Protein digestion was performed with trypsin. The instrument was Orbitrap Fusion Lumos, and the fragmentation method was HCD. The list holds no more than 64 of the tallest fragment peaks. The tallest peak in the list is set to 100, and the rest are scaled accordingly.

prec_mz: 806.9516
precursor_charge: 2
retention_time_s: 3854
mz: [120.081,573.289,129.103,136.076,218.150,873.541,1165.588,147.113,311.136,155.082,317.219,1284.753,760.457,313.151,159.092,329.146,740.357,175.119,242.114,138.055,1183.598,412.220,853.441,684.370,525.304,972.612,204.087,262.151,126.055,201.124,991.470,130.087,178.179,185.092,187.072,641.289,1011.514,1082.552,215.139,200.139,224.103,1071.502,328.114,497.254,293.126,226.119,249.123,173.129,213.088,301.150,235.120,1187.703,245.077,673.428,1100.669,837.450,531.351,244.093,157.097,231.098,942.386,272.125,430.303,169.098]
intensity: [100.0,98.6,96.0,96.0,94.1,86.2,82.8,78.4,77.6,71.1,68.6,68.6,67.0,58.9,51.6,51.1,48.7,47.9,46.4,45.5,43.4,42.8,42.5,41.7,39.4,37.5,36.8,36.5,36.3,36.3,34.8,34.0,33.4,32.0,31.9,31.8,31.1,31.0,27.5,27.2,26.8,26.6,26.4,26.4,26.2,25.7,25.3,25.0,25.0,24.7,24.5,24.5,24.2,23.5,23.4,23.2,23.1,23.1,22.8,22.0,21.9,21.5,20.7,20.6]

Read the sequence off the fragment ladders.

The neutral mass calculated from the precursor m/z 806.9516 and charge 2+ is 1611.889 Da.

y series (read from the C-terminus; start 19.018, water plus a proton):
y1 147.113: +128.095 = K
y2 218.150: +71.037 = A
y3 317.219: +99.069 = V
y4 430.303: +113.084 = L/I
y5 531.351: +101.048 = T
y7 673.428: +142.077 = possibly A + A
y8 760.457: +87.029 = S
y9 873.541: +113.084 = L/I
y10 972.612: +99.071 = V
y11 1100.669: +128.057 = Q
y12 1187.703: +87.034 = S
y13 1284.753: +97.050 = P
The gap from the last y ion to the whole peptide (MH+) is 328.14, which corresponds to a gap of unknown composition

Take a proton (1.007) as the start and read the b series from the N-terminus:
b2 155.082: +154.075 = maybe G + P; order not shown
b3 242.114: +87.032 = S
b4 329.146: +87.032 = S
b? 641.289: +312.143 = a gap of unknown composition
b? 740.357: +99.068 = V
b? 853.441: +113.084 = L/I
b? 1011.514: +158.073 = maybe A + S, or G + T; order not shown
b? 1082.552: +71.038 = A
b? 1183.598: +101.046 = T

Given the precursor mass, the b ion at 1011.514 and the y ion at 673.428 break bonds that are 71.04 apart: A

These singly charged ions give only part of the sequence: [154.075 Da]SSPSQVLSAATLVAK. L stands for leucine or isoleucine, which have the same mass.

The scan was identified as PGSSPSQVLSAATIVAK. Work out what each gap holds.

154.075: PG, 154.074 by calculation
The whole peptide comes to 1611.883 Da, against 1611.889 measured.

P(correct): 0.99
Fragment assignments: y1+ = 147.113 | y2+ = 218.150 | y3+ = 317.219 | y4+ = 430.303 | y5+ = 531.351 | y7+ = 673.428 | y8+ = 760.457 | y9+ = 873.541 | y10+ = 972.612 | y11+ = 1100.669 | y12+ = 1187.703 | y13+ = 1284.753 | b2+ = 155.082 | b3+ = 242.114 | b4+ = 329.146 | b7+ = 641.289 | b8+ = 740.357 | b9+ = 853.441 | b11+ = 1011.514 | b12+ = 1082.552 | b13+ = 1183.598 | y1-H2O+ = 129.103 | y1-NH3+ = 130.087 | y2-H2O+ = 200.139 | y2-NH3+ = 201.124 | b3-H2O+ = 224.103 | b4-H2O+ = 311.136 | b13-H2O+ = 1165.588 | a4+ = 301.150 | int(SP-CO) = 157.097 | int(SP) = 185.092 | int(TI) = 215.139 | int(SSP) = 272.125 | int(PSQ) = 313.151 | int(PSQV) = 412.220 | int(PSQVL) = 525.304